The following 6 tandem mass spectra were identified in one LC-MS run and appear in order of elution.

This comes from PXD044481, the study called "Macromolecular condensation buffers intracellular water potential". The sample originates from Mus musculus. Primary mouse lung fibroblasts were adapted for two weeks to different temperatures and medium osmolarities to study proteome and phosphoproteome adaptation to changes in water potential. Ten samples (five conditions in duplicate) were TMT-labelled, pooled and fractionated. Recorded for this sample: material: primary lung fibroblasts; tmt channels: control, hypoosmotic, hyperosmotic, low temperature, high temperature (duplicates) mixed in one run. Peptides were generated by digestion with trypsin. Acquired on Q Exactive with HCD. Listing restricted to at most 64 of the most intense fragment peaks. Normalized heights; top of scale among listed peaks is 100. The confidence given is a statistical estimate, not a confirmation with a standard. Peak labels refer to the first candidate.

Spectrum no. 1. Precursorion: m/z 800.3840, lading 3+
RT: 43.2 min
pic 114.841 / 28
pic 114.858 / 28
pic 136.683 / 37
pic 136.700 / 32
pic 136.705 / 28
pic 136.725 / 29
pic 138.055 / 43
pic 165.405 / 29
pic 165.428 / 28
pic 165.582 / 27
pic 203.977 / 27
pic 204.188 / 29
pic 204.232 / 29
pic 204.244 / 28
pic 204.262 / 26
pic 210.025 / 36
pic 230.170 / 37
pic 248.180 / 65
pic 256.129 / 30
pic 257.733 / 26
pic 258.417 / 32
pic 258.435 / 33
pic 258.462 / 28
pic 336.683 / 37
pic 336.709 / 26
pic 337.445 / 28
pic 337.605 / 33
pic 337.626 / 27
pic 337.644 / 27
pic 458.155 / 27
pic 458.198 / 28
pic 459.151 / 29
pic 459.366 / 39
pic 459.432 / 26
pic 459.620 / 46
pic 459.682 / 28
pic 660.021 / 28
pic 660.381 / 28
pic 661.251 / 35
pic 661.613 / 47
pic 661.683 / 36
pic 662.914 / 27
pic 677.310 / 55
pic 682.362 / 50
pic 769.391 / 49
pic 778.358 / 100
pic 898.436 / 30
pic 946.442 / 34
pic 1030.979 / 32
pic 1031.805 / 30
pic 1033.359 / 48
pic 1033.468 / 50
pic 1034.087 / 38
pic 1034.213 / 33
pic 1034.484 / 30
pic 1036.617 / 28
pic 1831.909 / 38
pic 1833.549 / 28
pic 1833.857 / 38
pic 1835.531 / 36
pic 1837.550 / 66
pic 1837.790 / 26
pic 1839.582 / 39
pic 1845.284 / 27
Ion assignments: 682.362 [y6], 769.391 [y7], 898.436 [y8], 677.310 [b4], 778.358 [b5], 946.442 [b7], 1033.468 [b8], 230.170 [intact tag]
What it could be:
* [+229.1629]-ASC[+57.0215]ETPASPSGPQESPSVHSR isolated at M+2 [0.90]
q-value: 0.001; Protein's organism: Mus musculus

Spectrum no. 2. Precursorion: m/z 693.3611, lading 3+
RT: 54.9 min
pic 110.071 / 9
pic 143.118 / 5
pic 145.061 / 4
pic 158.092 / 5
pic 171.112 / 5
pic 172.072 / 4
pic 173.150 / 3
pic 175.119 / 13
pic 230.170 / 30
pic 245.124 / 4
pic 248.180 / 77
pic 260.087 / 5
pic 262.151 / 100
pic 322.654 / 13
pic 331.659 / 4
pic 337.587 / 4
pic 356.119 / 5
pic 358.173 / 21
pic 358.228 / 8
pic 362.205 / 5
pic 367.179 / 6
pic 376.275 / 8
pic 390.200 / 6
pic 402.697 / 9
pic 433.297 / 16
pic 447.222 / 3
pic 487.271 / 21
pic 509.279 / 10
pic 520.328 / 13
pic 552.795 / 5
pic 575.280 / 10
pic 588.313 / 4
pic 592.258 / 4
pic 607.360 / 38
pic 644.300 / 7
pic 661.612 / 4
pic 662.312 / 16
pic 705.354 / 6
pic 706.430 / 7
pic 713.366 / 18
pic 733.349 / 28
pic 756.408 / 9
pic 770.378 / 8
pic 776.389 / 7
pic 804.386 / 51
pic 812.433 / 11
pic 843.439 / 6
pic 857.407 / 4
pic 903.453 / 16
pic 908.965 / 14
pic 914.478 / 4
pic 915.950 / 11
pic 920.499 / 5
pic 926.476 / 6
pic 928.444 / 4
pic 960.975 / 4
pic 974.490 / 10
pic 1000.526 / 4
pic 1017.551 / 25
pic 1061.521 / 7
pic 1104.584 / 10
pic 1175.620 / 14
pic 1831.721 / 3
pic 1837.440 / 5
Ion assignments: 376.275 [y1], 433.297 [y2], 520.328 [y3], 607.360 [y4], 706.430 [y5], 358.228 [b1], 487.271 [b2], 713.366 [b4], 812.433 [b5], 926.476 [b6], 230.170 [intact tag]
What it could be:
* [+229.1629]-QEPEVNGGSGDAVSSGK[+229.1629] isolated at M+2 [0.99]
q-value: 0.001; Protein's organism: Mus musculus

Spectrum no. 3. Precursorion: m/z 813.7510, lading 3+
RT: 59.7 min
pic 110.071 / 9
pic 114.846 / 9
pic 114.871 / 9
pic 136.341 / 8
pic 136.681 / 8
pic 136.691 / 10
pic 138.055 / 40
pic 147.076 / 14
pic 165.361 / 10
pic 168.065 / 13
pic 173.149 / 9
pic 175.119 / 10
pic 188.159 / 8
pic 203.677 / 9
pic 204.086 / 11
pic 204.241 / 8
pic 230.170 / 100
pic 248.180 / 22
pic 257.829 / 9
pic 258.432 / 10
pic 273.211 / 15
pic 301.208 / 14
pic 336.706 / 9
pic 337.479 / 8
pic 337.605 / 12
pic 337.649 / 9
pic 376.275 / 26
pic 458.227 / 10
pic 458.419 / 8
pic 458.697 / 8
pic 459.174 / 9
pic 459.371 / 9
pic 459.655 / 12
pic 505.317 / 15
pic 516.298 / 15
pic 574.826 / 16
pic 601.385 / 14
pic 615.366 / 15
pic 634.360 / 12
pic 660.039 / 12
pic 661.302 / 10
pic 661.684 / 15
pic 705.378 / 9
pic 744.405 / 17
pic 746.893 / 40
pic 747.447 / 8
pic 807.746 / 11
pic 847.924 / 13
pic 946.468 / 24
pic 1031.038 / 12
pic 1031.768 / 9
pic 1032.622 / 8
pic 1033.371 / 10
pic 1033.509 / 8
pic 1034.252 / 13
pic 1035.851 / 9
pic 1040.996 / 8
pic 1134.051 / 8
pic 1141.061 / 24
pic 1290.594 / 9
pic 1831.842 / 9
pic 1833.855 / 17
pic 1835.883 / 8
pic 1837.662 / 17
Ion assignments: 376.275 [y1], 505.317 [y2], 634.360 [y3], 747.447 [y4], 574.826 [y8++], 746.893 [y12++], 847.924 [y14++], 301.208 [b1], 516.298 [b4], 615.366 [b5], 744.405 [b6], 946.468 [b8], 1290.594 [b12], 273.211 [a1], 807.746 [p-NH3+++], 230.170 [intact tag]
What it could be:
* [+229.1629]-AGGTVESDGSAESTGRLEEK[+229.1629] isolated at M+1 [0.99]
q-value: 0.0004; Protein's organism: Mus musculus

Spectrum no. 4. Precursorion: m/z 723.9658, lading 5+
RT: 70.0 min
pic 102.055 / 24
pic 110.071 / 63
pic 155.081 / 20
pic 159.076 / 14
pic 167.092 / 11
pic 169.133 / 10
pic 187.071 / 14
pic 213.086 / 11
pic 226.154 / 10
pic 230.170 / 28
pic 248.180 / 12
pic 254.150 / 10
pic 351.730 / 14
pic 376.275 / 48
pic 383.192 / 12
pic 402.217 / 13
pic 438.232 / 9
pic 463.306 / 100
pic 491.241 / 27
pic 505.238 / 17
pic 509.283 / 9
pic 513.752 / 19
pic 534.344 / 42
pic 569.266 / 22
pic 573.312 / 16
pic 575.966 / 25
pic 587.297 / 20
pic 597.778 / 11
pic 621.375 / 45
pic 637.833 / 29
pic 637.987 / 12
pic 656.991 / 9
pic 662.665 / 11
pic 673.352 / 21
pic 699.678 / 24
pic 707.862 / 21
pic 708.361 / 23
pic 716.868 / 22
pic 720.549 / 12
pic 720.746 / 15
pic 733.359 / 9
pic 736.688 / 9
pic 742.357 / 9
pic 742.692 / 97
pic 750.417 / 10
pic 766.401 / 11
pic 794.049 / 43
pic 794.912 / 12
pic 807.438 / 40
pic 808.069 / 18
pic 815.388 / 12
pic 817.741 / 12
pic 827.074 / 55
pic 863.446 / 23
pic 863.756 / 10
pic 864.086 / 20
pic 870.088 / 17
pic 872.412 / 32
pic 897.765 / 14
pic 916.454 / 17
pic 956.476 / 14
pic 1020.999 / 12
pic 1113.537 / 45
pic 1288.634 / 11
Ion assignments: 376.275 [y1], 463.306 [y2], 534.344 [y3], 621.375 [y4], 750.417 [y5], 807.438 [y6], 351.730 [b2++], 509.283 [b5++], 573.312 [b7++], 637.833 [b8++], 673.352 [b9++], 716.868 [b10++], 766.401 [b11++], 794.912 [b12++], 916.454 [b15++], 656.991 [b16+++], 699.678 [b17+++], 1113.537 [b18++], 742.692 [b18+++], 794.049 [b20+++], 827.074 [b21+++], 870.088 [b22+++], 707.862 [b10-H2O++], 708.361 [b10-NH3++], 155.081 [int. PG], 159.076 [int. AS], 187.071 [int. EG], 254.150 [int. PGV], 383.192 [int. EPGV], 102.055 [E immonium], 110.071 [H immonium], 230.170 [intact tag]
What it could be:
* [+229.1629]-K[+229.1629]DEGEGAEASVGAGDHQEPGVETVGESASK[+229.1629] isolated at M+1 [0.99]
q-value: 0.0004; Protein's organism: Mus musculus

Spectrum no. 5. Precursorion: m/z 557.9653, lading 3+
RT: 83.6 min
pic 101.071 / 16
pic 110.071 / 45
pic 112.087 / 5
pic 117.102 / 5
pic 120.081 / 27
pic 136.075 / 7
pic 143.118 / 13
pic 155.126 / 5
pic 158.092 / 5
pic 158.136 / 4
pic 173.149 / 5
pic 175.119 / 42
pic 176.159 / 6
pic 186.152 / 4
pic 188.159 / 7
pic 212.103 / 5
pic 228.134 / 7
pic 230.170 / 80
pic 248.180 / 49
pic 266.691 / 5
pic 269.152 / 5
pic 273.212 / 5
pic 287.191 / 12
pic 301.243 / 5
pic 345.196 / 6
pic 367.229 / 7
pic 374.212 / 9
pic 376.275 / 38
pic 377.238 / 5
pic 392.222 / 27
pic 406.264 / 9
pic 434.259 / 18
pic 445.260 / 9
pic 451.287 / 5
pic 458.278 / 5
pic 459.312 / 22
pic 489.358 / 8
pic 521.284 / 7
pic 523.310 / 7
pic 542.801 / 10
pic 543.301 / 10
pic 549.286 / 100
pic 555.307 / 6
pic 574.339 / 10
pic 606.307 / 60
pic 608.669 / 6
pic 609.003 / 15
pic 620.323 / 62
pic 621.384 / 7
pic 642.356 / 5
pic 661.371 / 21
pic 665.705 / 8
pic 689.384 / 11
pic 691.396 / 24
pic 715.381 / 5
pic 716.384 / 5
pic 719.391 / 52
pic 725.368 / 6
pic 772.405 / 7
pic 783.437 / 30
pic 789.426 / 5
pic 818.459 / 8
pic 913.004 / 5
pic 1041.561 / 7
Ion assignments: 376.275 [y1], 523.310 [y2], 725.368 [y4], 377.238 [b1], 434.259 [b2], 549.286 [b3], 620.323 [b4], 719.391 [b5], 818.459 [b6], 459.312 [y2-CH4SO], 574.339 [y3-CH4SO], 661.371 [y4-CH4SO], 789.426 [y5-CH4SO], 406.264 [a2], 691.396 [a5], 101.071 [Q immonium], 120.081 [F immonium], 230.170 [intact tag]
What it could be:
* [+229.1629]-FGDAVVQSDM[+15.9949]K[+229.1629] isolated at M+1 [0.99]
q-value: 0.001

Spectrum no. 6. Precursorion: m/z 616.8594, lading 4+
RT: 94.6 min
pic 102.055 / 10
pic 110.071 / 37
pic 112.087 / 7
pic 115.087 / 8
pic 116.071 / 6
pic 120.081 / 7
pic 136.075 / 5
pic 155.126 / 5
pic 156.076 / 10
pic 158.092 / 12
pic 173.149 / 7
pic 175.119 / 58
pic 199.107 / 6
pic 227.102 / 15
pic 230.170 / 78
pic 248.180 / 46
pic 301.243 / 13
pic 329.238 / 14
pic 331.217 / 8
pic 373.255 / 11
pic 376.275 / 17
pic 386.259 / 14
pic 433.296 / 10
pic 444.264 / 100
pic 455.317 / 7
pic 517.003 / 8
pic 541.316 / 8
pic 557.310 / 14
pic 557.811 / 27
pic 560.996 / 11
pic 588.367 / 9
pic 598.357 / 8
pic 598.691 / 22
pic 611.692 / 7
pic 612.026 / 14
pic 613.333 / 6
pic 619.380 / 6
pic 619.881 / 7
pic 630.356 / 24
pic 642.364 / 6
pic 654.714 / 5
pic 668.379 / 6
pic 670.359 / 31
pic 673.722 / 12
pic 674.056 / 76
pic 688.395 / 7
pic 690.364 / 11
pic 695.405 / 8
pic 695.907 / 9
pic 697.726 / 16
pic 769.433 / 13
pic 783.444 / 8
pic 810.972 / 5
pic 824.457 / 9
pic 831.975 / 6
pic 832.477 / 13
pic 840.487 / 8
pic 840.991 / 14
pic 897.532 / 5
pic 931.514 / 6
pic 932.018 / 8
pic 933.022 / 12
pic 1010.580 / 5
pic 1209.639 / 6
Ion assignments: 175.119 [y1], 373.255 [y3], 630.356 [y5], 613.333 [y10++], 840.487 [y12++], 598.357 [y13+++], 673.722 [y15+++], 329.238 [b1], 444.264 [b2], 541.316 [b3], 670.359 [b4], 783.444 [b5], 619.380 [b7++], 611.692 [b12+++], 158.092 [y1-NH3], 831.975 [y12-NH3++], 301.243 [a1], 642.364 [a4], 102.055 [E immonium], 112.087 [R-NH3 immonium], 230.170 [intact tag], 598.691 [y13+++ isotope], 612.026 [b12+++ isotope], 619.881 [b7++ isotope], 674.056 [y15+++ isotope], 832.477 [y12-NH3++ isotope], 840.991 [y12++ isotope]
What it could be:
* [+229.1629]-VDPELPK[+229.1629]PLRNDQEVVR isolated at M+2 [0.95]
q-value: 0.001; Protein's organism: Mus musculus